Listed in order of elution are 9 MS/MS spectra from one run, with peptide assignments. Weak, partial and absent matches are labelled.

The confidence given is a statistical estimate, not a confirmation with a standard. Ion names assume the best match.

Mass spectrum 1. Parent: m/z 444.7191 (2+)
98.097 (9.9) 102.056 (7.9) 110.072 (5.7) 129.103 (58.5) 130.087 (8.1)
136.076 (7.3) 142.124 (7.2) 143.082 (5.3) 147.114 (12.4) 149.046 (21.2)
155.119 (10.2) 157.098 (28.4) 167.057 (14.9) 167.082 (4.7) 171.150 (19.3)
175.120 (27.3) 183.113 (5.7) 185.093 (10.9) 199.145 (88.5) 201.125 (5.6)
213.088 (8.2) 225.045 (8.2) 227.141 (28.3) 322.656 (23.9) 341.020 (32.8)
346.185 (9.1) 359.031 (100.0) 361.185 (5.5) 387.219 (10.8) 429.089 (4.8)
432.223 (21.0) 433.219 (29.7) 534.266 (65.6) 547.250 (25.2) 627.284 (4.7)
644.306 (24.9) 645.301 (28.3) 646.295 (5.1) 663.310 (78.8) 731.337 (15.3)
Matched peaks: [(175.120, "y1 +R"), (361.185, "y3 +AD"), (432.223, "y4 +A"), (547.250, "y5 +D"), (644.306, "y6 +P"), (322.656, "y6^2+"), (731.337, "y7 +S"), (157.098, "b2 +GV"), (627.284, "y6-NH3"), (129.103, "a2")]
Top candidate: GVSPDAADR picked at isotope +1 (prob. 99%)

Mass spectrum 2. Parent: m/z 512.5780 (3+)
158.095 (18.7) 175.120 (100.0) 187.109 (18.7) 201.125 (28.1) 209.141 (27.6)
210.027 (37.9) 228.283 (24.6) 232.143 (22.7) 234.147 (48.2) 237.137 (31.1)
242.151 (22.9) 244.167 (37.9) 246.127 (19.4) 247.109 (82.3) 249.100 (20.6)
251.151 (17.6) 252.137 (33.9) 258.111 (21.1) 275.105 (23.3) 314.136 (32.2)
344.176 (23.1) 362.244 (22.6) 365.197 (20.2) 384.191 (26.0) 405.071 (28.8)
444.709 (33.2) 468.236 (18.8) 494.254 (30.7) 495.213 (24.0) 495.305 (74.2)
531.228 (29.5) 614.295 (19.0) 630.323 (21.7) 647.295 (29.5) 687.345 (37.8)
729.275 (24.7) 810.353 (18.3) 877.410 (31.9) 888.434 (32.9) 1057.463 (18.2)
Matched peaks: [(175.120, "y1 +R"), (232.143, "y2 +G"), (630.323, "y5 +PDK(cm)"), (687.345, "y6 +G"), (344.176, "y6^2+"), (888.434, "y8 +SN"), (444.709, "y8^2+"), (494.254, "y9^2+ +V"), (158.095, "y1-NH3"), (614.295, "y11-NH3^2+"), (275.105, "b2-NH3"), (531.228, "b4-H2O")]
Top candidate: QYQEVSNGPDK(cm)GR (prob. 70%)

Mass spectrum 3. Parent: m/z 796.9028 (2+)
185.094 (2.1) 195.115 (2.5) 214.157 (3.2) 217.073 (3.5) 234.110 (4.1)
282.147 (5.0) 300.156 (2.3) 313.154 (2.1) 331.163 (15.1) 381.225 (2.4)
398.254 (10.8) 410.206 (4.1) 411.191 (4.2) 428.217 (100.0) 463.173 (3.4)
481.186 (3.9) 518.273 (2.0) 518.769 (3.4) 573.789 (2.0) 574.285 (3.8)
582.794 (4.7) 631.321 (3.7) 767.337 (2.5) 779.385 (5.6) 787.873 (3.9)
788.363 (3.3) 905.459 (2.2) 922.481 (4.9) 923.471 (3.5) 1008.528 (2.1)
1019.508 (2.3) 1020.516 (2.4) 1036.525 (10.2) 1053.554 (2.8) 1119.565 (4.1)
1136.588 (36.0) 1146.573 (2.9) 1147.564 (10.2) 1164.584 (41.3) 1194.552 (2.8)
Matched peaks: [(234.110, "y2 +SQ"), (331.163, "y3 +P"), (428.217, "y4 +P"), (1194.552, "y12"), (398.254, "b3 +QLR"), (922.481, "b9"), (1036.525, "b10 +N"), (518.769, "b10^2+"), (1164.584, "b11 +Q"), (582.794, "b11^2+"), (631.321, "b12^2+ +P"), (313.154, "y3-H2O"), (410.206, "y4-H2O"), (411.191, "y4-NH3"), (381.225, "b3-NH3"), (905.459, "b9-NH3"), (1146.573, "b11-H2O"), (1147.564, "b11-NH3"), (573.789, "b11-H2O^2+"), (574.285, "b11-NH3^2+"), (214.157, "a2"), (1008.528, "a10"), (1136.588, "a11"), (185.094, "internal-PS"), (195.115, "internal-PP"), (282.147, "internal-PPS")]
Top candidate: QLRPPGSGENQPPSQ picked at isotope +1 (prob. 90%)
From protein: SGTA homodimerisation domain-containing protein (A0A8R2DLT3)
Position in protein: 271-285

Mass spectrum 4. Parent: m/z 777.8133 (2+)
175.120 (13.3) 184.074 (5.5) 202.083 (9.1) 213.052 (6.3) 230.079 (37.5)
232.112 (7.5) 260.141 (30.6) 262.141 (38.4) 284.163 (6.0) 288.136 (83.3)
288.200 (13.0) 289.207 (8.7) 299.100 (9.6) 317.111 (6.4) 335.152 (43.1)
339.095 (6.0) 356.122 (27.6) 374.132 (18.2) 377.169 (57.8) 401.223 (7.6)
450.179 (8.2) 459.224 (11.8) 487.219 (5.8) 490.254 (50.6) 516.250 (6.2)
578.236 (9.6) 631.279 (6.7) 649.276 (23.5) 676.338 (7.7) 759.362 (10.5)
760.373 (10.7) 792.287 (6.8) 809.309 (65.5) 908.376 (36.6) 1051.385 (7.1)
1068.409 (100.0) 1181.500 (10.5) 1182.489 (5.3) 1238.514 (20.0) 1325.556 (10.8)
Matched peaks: [(175.120, "y1 +R"), (335.152, "y2 +C(cam)"), (450.179, "y3 +D"), (578.236, "y4 +Q"), (649.276, "y5 +A"), (809.309, "y6 +C(cam)"), (908.376, "y7 +V"), (1068.409, "y8 +C(cam)"), (1181.500, "y9 +I"), (1238.514, "y10 +G"), (1325.556, "y11 +S"), (230.079, "b2 +ND"), (317.111, "b3 +S"), (374.132, "b4 +G"), (487.219, "b5 +I"), (792.287, "y6-NH3"), (1051.385, "y8-NH3"), (213.052, "b2-NH3"), (299.100, "b3-H2O"), (356.122, "b4-H2O"), (202.083, "a2"), (459.224, "a5")]
Top candidate: NDSGIC(cam)VC(cam)AQDC(cam)R (prob. 75%)

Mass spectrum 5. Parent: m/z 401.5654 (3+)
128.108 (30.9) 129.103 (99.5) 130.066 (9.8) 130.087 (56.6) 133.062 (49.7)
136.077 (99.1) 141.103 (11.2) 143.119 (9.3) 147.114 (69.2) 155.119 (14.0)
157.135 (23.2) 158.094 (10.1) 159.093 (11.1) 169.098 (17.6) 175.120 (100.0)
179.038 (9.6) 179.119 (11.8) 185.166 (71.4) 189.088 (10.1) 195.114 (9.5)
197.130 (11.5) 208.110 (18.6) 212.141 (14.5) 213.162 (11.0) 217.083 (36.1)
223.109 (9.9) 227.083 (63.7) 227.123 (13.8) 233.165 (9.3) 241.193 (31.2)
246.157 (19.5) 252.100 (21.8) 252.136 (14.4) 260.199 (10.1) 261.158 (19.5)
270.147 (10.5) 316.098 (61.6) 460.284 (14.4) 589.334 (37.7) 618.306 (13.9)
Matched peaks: [(147.114, "y1 +K"), (260.199, "y2 +I"), (460.284, "y4 +EA"), (197.130, "b2 +(+26)-LG"), (129.103, "y1-H2O"), (130.087, "y1-NH3"), (179.119, "b2-H2O"), (136.077, "Imm-Y")]
Top candidate: (+26)-LGKPASYEAIK (prob. 25%)

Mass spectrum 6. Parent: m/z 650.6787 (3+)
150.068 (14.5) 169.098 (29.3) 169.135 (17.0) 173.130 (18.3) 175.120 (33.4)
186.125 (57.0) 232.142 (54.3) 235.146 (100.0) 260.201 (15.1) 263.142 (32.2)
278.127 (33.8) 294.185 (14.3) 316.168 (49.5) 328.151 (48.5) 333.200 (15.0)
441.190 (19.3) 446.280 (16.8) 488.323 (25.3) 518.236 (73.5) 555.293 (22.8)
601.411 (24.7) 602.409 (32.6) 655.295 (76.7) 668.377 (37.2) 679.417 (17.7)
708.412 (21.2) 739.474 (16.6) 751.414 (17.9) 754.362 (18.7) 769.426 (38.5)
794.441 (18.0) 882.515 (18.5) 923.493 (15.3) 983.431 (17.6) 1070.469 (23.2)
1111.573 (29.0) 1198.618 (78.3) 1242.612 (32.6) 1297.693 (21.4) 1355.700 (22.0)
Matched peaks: [(260.201, "y2 +LK"), (679.417, "y5 +KQY"), (794.441, "y6 +D"), (923.493, "y7 +E"), (1111.573, "y9 +ST"), (1242.612, "y10 +M"), (1355.700, "y11 +I"), (263.142, "b2 +VY"), (708.412, "b5 +FK(cam)I"), (235.146, "a2"), (446.280, "internal-FK(cam)I")]
Top candidate: VYFK(cam)IMSTEDKQYLK (prob. 70%)

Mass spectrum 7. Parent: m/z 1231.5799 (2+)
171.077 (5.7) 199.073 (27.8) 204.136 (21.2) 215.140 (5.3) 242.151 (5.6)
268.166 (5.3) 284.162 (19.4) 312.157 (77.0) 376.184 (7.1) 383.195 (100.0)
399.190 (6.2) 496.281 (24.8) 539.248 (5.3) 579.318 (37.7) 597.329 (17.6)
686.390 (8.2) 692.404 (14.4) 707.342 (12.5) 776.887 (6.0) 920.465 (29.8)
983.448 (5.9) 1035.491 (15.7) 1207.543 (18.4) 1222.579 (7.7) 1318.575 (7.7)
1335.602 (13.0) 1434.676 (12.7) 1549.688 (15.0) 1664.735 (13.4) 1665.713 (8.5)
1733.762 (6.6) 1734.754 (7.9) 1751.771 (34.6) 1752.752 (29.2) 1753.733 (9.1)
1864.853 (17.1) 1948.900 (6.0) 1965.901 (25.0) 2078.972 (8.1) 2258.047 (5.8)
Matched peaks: no ion series assigned
Top candidate: none found

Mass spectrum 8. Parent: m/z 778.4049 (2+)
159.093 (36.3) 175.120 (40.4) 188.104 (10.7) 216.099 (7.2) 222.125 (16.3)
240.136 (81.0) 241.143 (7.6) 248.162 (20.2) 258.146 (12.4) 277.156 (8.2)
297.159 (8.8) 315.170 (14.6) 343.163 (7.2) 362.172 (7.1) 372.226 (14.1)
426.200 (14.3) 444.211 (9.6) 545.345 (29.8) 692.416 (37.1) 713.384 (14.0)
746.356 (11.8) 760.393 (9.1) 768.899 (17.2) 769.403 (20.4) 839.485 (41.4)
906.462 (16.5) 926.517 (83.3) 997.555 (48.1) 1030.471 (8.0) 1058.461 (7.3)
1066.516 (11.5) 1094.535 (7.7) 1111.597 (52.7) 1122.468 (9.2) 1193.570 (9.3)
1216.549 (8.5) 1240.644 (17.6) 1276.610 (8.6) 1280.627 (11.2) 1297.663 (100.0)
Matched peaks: [(175.120, "y1 +R"), (545.345, "y5"), (692.416, "y6 +F"), (839.485, "y7 +F"), (926.517, "y8 +S"), (997.555, "y9 +A"), (1111.597, "y10 +N"), (1240.644, "y11 +E"), (1297.663, "y12 +G"), (713.384, "y13^2+ +K"), (258.146, "b2 +EK"), (315.170, "b3 +G"), (444.211, "b4 +E"), (1280.627, "y12-NH3"), (240.136, "b2-H2O"), (297.159, "b3-H2O"), (426.200, "b4-H2O"), (768.899, "precursor-H2O^2+"), (769.403, "precursor-H2O^2+ iso1")]
Top candidate: EKGENASFFGSLLR picked at isotope +1 (prob. 99%)
From protein: Uncharacterized protein (A0A8R2AR60)
Position in protein: 150-163

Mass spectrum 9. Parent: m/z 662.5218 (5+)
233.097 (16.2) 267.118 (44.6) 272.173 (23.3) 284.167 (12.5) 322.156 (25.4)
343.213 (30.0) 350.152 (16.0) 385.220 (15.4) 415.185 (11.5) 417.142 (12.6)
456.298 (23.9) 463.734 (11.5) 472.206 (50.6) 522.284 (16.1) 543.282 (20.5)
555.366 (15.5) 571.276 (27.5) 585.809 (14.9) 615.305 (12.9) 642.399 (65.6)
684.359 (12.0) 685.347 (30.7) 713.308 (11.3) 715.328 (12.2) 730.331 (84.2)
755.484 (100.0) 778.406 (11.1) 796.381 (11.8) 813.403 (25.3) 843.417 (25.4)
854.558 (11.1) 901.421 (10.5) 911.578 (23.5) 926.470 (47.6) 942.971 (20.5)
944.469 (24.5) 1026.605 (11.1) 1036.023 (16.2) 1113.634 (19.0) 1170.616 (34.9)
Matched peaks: [(284.167, "y2 +HK"), (385.220, "y3 +T"), (522.284, "y4 +H"), (685.347, "y5 +Y"), (813.403, "y6 +Q"), (1170.616, "y9 +PFL"), (585.809, "y9^2+"), (778.406, "y12^2+ +KEQ"), (942.971, "y15^2+ +DDV"), (1036.023, "y16^2+ +W"), (615.305, "b5"), (730.331, "b6 +D"), (843.417, "b7 +L"), (944.469, "b8 +T"), (796.381, "y6-NH3"), (713.308, "b6-NH3"), (926.470, "b8-H2O"), (463.734, "b8-H2O^2+"), (233.097, "internal-TM"), (322.156, "internal-YW-CO"), (350.152, "internal-YW"), (417.142, "internal-WDD")]
Top candidate: (ac)-KITDDDLTMYWDDVKEQPFLQYHTHK (prob. 85%)
Precursor mass error: +7.0 ppm

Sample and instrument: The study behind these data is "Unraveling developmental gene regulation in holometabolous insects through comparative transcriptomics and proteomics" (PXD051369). The sample originates from Bombyx mori. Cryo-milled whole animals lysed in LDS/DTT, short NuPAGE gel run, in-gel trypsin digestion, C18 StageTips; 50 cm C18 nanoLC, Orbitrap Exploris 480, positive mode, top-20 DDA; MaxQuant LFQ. Sample conditions: material: whole animal; time: egg, freshly laid (white); stage: egg. Proteins were digested with trypsin. Tandem mass spectra were obtained on Orbitrap Exploris 480 by means of HCD fragmentation.